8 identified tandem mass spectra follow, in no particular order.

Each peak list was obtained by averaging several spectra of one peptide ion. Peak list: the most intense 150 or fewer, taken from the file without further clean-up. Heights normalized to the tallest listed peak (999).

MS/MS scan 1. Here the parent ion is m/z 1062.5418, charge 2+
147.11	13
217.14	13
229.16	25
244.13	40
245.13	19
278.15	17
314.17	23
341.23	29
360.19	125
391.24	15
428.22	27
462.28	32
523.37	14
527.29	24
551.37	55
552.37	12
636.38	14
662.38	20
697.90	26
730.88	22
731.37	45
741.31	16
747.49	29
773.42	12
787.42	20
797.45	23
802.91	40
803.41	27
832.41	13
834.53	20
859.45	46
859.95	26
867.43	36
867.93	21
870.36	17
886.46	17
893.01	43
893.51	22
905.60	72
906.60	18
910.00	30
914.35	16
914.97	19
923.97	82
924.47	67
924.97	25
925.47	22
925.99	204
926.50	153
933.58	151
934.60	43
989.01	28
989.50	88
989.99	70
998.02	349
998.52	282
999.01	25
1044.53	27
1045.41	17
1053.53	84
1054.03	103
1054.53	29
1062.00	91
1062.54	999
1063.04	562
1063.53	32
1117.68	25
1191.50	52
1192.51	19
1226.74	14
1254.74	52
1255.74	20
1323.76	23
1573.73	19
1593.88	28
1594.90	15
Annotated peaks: 147.11 -> y1 +K | 278.15 -> y2 +M | 391.24 -> y3 +L | 462.28 -> y4 +A | 870.36 -> y5 +C[Glutathione] | 1191.50 -> y8 +PSH | 1573.73 -> y12 | 341.23 -> b3 +RAL | 551.37 -> b5 +PL | 747.49 -> b7 +PV | 834.53 -> b8 +S | 933.58 -> b9 +V | 1117.68 -> b11 +PS | 1254.74 -> b12 +H | 867.43 -> b14^2 +C[Glutathione]A | 923.97 -> b15^2 +L | 989.50 -> b16^2 +M | 914.97 -> b15-H2O^2 | 523.37 -> a5 | 905.60 -> a9 | 1226.74 -> a12 | 1053.53 -> precursor-H2O^2 | 1062.54 -> precursor^2 | 914.35 -> PSHC[Glutathione]AL internal | 552.37 -> b5 13C | 867.93 -> b14^2 13C | 906.60 -> a9 13C | 924.47 -> b15^2 13C | 924.97 -> b15^2 13C2 | 925.47 -> b15^2 13C3 | 934.60 -> b9 13C | 989.99 -> b16^2 13C | 1054.03 -> precursor-H2O^2 13C | 1054.53 -> precursor-H2O^2 13C2 | 1063.04 -> precursor^2 13C | 1063.53 -> precursor^2 13C2 | 1192.51 -> y8 13C | 1255.74 -> b12 13C
Sequence: RALPLPVSVPSHC[Glutathione]ALMK (confidence 99%)

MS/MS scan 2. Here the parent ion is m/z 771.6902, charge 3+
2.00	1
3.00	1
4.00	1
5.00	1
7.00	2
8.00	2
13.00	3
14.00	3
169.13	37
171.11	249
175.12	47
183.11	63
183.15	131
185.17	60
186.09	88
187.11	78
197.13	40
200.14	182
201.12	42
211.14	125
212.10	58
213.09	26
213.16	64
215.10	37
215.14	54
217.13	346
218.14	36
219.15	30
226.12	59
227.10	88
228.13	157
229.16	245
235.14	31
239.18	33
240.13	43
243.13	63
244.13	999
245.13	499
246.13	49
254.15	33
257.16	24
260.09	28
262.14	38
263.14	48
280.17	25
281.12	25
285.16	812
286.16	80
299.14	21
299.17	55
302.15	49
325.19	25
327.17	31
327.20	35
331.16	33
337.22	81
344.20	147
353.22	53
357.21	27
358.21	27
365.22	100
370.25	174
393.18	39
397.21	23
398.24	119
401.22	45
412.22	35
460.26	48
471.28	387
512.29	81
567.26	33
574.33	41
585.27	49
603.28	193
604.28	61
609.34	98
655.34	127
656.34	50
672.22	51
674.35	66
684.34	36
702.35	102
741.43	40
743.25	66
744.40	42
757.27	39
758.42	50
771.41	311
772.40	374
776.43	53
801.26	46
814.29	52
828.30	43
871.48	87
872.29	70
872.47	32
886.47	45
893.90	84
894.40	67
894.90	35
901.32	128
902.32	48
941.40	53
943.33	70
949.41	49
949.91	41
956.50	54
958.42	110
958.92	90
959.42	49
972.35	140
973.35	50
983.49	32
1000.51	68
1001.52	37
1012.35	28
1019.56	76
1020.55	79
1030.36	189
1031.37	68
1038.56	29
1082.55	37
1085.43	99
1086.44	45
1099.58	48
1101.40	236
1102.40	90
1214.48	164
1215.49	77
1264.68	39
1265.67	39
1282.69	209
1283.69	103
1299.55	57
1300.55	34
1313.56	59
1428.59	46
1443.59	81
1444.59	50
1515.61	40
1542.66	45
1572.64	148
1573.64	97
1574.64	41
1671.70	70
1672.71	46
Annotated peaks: 262.14 -> y2 +DK | 393.18 -> y3 +M | 801.26 -> y4 +C[Glutathione] | 872.29 -> y5 +A | 943.33 -> y6 +A | 1030.36 -> y7 +S | 1101.40 -> y8 +A | 1214.48 -> y9 +L | 1313.56 -> y10 +V | 1428.59 -> y11 +D | 1515.61 -> y12 +S | 1572.64 -> y13 +G | 1671.70 -> y14 +V | 958.42 -> y16^2 +PF | 171.11 -> b2 +VA | 285.16 -> b3 +N | 398.24 -> b4 +L | 741.43 -> b7 +PFV | 1000.51 -> b10 +GSD | 1099.58 -> b11 +V | 244.13 -> y2-H2O | 1012.35 -> y7-H2O | 949.41 -> y16-H2O^2 | 983.49 -> b10-NH3 | 1082.55 -> b11-NH3 | 257.16 -> a3 | 370.25 -> a4 | 260.09 -> GSD internal | 299.17 -> ANL internal | 325.19 -> NLP internal | 344.20 -> PFV internal | 358.21 -> LPF internal | 401.22 -> PFVG internal | 603.28 -> PFVGSD internal | 286.16 -> b3 13C | 604.28 -> PFVGSD internal 13C | 949.91 -> y16-H2O^2 13C | 958.92 -> y16^2 13C | 959.42 -> y16^2 13C2 | 1001.52 -> b10 13C | 1031.37 -> y7 13C | 1102.40 -> y8 13C | 1215.49 -> y9 13C | 1573.64 -> y13 13C | 1574.64 -> y13 13C2 | 1672.71 -> y14 13C
Sequence: VANLPFVGSDVLASAAC[Glutathione]MDK (confidence 99%)

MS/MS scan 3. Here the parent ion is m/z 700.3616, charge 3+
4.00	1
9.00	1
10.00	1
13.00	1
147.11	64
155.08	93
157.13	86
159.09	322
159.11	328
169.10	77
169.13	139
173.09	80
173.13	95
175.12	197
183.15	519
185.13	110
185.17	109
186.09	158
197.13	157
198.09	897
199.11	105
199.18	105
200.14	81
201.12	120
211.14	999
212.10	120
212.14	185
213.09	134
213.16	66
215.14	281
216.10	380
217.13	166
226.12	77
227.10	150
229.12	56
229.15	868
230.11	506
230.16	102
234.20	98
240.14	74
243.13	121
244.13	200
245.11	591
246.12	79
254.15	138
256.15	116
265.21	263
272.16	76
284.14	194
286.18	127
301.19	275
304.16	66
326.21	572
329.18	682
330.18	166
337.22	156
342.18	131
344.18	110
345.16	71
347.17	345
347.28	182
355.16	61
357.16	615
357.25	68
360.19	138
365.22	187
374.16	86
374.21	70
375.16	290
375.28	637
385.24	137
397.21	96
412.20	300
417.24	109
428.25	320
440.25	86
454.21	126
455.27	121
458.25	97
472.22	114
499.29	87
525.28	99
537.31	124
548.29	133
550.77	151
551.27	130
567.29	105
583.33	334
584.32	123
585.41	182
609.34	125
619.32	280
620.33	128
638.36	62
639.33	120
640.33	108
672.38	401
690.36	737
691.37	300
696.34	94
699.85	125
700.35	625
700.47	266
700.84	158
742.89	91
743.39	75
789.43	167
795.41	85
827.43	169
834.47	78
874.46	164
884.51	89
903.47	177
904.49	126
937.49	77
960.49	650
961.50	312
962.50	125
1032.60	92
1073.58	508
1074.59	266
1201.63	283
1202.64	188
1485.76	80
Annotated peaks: 175.12 -> y1 +R | 304.16 -> y2 +E | 417.24 -> y3 +L | 548.29 -> y4 +M | 619.32 -> y5 +A | 690.36 -> y6 +A | 789.43 -> y7 +V | 903.47 -> y8 +N | 960.49 -> y9 +G | 1073.58 -> y10 +L | 1201.63 -> y11 +Q | 173.09 -> b2 +TA | 286.18 -> b3 +L | 385.24 -> b4 +V | 155.08 -> b2-H2O | 357.25 -> a4 | 159.09 -> imm(W) | 620.33 -> y5 13C | 691.37 -> y6 13C | 961.50 -> y9 13C | 962.50 -> y9 13C2 | 1074.59 -> y10 13C | 1202.64 -> y11 13C
Sequence: TALVANPW[Nitro]QLGNVAAMLER (confidence 99%)

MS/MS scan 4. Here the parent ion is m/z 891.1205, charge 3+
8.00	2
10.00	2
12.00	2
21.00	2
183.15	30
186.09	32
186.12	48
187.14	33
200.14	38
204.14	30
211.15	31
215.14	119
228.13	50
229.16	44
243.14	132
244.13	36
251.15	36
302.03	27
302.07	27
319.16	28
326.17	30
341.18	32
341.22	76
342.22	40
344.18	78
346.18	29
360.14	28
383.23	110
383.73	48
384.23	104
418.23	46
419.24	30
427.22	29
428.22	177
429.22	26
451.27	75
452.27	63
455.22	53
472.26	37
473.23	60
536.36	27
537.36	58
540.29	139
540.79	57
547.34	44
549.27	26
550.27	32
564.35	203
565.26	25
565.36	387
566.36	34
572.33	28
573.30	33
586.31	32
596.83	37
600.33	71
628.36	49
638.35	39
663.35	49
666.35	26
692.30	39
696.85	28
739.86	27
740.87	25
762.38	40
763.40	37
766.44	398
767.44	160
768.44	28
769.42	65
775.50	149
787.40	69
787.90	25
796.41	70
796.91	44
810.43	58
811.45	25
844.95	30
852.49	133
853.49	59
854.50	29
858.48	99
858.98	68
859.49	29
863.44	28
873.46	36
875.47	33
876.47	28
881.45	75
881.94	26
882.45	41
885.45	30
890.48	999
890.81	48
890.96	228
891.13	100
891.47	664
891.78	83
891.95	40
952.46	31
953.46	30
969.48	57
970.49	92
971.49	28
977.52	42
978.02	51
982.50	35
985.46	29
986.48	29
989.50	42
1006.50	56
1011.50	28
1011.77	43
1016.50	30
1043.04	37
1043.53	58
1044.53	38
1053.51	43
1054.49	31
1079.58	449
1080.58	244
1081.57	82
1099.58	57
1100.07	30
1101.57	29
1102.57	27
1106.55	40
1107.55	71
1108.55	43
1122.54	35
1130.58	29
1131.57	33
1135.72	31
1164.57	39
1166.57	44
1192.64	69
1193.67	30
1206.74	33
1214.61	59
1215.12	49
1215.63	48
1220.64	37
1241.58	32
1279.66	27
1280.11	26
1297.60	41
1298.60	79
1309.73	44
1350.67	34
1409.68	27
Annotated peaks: 766.44 -> y6 | 383.73 -> y6^2 | 881.45 -> y7 +D | 982.50 -> y8 +T | 1079.58 -> y9 +P | 540.29 -> y9^2 | 1192.64 -> y10 +L | 596.83 -> y10^2 | 811.45 -> y14^2 | 885.45 -> y15^2 +F[Deamidated] | 1043.53 -> y18^2 +MGK | 1164.57 -> y20^2 +EL | 1279.66 -> y22^2 +ET | 243.14 -> b2 +IE | 344.18 -> b3 +T | 473.23 -> b4 +E | 586.31 -> b5 +L | 863.44 -> y7-H2O | 969.48 -> y17-NH3^2 | 326.17 -> b3-H2O | 455.22 -> b4-H2O | 215.14 -> a2 | 891.13 -> precursor^3 | 360.14 -> ETE internal | 427.22 -> LPTD internal | 540.79 -> y9^2 13C | 767.44 -> y6 13C | 768.44 -> y6 13C2 | 882.45 -> y7 13C | 1080.58 -> y9 13C | 1081.57 -> y9 13C2
Sequence: IETELMGKF[Deamidated]DEGKLPTDPHLMLR (confidence 90%)

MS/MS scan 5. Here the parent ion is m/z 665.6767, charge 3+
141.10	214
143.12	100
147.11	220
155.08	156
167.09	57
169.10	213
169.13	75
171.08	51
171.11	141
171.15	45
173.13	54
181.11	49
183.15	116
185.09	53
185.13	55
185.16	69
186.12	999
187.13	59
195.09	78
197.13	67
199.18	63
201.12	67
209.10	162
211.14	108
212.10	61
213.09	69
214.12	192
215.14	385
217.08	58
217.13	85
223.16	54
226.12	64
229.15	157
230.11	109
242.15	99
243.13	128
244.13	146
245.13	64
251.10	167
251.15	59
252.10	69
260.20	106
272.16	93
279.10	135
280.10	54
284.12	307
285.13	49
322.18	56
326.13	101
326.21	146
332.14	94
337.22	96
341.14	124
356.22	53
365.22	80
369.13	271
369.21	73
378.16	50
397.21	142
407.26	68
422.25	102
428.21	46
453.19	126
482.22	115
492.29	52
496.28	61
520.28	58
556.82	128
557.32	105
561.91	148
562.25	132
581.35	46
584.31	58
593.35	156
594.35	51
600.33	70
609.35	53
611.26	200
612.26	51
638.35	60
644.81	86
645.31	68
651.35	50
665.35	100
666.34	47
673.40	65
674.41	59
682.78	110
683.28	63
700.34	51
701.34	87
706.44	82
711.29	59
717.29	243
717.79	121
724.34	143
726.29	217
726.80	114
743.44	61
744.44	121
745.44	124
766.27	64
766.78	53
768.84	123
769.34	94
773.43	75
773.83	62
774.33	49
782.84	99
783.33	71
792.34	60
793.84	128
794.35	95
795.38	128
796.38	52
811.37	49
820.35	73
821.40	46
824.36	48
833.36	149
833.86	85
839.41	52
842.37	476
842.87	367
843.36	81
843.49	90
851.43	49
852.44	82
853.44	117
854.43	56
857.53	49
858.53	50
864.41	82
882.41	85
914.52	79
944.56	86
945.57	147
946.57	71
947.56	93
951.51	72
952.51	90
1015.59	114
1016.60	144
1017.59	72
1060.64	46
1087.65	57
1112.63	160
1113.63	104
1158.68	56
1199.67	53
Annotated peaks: 147.11 -> y1 +K | 260.20 -> y2 +L | 407.26 -> y3 +F | 593.35 -> y4 +W | 843.49 -> y6 +HI | 422.25 -> y6^2 | 914.52 -> y7 +A | 1112.63 -> y9 +PT | 556.82 -> y9^2 | 1199.67 -> y10 +S | 600.33 -> y10^2 | 326.13 -> b3 +MGH | 557.32 -> y9^2 13C | 594.35 -> y4 13C | 1113.63 -> y9 13C
Sequence: MGHIE[Carboxy]LASPTAHIWFLK (confidence 90%)

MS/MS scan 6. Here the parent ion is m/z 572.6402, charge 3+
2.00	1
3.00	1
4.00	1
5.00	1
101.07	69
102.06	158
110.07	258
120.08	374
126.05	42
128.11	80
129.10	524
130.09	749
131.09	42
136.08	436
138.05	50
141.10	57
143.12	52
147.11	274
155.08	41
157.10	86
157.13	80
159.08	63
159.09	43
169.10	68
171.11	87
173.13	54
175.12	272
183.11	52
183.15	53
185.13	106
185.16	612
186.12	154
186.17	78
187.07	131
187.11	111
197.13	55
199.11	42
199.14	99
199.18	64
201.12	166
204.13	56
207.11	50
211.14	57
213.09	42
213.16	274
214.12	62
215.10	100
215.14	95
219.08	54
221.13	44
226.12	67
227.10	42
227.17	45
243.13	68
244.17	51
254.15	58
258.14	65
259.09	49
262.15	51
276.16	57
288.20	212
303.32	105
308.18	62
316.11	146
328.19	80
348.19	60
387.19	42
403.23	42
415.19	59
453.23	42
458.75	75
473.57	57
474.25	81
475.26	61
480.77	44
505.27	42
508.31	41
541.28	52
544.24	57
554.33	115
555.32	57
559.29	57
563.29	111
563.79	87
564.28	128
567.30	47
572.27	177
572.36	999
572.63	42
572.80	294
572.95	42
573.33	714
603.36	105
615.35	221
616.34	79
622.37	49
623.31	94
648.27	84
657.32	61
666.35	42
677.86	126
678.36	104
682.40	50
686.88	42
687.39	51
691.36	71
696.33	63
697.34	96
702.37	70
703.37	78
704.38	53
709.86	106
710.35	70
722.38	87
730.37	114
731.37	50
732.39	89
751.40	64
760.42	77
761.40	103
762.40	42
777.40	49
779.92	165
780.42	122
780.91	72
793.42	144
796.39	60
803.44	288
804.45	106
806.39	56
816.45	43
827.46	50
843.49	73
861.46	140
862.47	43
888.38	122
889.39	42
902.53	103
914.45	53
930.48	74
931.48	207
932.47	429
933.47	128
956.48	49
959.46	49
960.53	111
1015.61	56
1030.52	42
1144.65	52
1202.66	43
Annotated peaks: 147.11 -> y1 +K | 505.27 -> y4 +ETQ | 691.36 -> y5 +K[Carboxymethyl] | 861.46 -> y7 +GI | 960.53 -> y8 +V | 480.77 -> y8^2 | 1202.66 -> y10 +EI | 157.10 -> b2 +VG | 415.19 -> b4 +EE | 130.09 -> y1-NH3 | 129.10 -> a2 | 258.14 -> a3 | 387.19 -> a4 | 572.63 -> precursor^3 | 101.07 -> imm(Q) | 102.06 -> imm(E) | 131.09 -> y1-NH3 13C | 862.47 -> y7 13C
Sequence: VGEEVEIVGIK[Carboxymethyl]ETQK (confidence 90%)

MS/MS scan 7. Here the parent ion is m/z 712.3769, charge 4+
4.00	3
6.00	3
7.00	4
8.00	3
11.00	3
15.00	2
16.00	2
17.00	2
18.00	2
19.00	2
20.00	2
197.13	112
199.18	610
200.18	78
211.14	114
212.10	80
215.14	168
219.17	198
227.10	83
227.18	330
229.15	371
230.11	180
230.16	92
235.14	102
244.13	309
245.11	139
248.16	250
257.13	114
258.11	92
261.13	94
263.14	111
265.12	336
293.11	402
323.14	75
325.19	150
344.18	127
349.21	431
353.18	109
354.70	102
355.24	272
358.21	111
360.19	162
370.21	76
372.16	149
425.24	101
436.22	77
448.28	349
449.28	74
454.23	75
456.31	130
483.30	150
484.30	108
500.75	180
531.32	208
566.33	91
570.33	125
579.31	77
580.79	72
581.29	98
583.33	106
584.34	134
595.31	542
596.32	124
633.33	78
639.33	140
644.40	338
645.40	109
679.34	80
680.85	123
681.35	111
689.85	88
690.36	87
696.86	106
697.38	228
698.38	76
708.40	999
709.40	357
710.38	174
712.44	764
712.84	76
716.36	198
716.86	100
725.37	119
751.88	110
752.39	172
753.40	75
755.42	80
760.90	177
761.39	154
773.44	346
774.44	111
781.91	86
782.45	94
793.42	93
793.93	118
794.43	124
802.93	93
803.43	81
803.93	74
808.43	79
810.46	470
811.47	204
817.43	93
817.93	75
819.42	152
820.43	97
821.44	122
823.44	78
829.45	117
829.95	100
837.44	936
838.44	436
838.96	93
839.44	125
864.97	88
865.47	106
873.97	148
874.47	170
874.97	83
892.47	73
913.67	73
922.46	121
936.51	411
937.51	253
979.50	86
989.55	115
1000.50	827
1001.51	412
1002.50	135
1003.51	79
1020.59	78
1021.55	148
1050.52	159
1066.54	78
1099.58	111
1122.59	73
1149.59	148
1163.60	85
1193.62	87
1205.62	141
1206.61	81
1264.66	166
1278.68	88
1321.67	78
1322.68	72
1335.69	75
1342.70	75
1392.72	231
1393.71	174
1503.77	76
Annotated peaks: 248.16 -> y2 +TK | 349.21 -> y3 +T | 448.28 -> y4 +V | 595.31 -> y5 +M[Oxidation] | 708.40 -> y6 +I | 354.70 -> y6^2 | 837.44 -> y7 +E | 1000.50 -> y8 +Y | 500.75 -> y8^2 | 1099.58 -> y9 +V | 1342.70 -> y12 +TAA | 227.18 -> b2 +LL | 355.24 -> b3 +Q | 584.34 -> b6 +GAT | 531.32 -> y5-CH4SO | 644.40 -> y6-CH4SO | 773.44 -> y7-CH4SO | 936.51 -> y8-CH4SO | 1278.68 -> y12-CH4SO | 1066.54 -> y19-H2O^2 | 566.33 -> b6-H2O | 865.47 -> b17-H2O^2 | 199.18 -> a2 | 212.10 -> GAT-H2O internal | 230.11 -> GAT internal | 244.13 -> TAA internal | 257.13 -> QGA internal | 344.18 -> TLQ[Deamidated] internal | 360.19 -> IM[Oxidation]V internal | 370.21 -> LQGA internal | 200.18 -> a2 13C | 449.28 -> y4 13C | 596.32 -> y5 13C | 645.40 -> y6-CH4SO 13C | 709.40 -> y6 13C | 774.44 -> y7-CH4SO 13C | 838.44 -> y7 13C | 839.44 -> y7 13C2 | 937.51 -> y8-CH4SO 13C | 1001.51 -> y8 13C | 1002.50 -> y8 13C2 | 1003.51 -> y8 13C3
Sequence: LLQGATLQ[Deamidated]EALEHVTAAVYEIM[Oxidation]VTTK (confidence 99%)

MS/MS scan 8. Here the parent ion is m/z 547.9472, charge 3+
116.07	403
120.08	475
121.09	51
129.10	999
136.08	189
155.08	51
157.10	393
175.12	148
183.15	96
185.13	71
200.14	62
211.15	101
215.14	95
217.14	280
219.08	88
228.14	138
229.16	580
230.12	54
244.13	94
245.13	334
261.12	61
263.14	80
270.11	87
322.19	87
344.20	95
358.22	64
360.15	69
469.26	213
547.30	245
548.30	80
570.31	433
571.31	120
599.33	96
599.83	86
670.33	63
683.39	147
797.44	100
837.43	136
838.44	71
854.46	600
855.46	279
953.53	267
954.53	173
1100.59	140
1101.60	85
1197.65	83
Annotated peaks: 175.12 -> y1 +R | 322.19 -> y2 +F | 469.26 -> y3 +F | 570.31 -> y4 +T | 683.39 -> y5 +L | 797.44 -> y6 +N | 854.46 -> y7 +G | 953.53 -> y8 +V | 1100.59 -> y9 +F | 1197.65 -> y10 +P | 599.33 -> y10^2 | 185.13 -> b2 +IA | 837.43 -> y7-NH3 | 670.33 -> y11-NH3^2 | 129.10 -> VG-CO internal | 157.10 -> VG internal | 200.14 -> NL-CO internal | 215.14 -> LT internal | 217.14 -> PF-CO internal | 228.14 -> NL internal | 245.13 -> PF internal | 344.20 -> PFV internal | 120.08 -> imm(F) | 121.09 -> imm(F) 13C | 571.31 -> y4 13C | 599.83 -> y10^2 13C | 838.44 -> y7-NH3 13C | 855.46 -> y7 13C | 954.53 -> y8 13C | 1101.60 -> y9 13C
Sequence: IATD[Carboxy]PFVGNLTFFR (confidence 99%)

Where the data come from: Sample origin: Escherichia coli. Precursor fragmentation: HCD.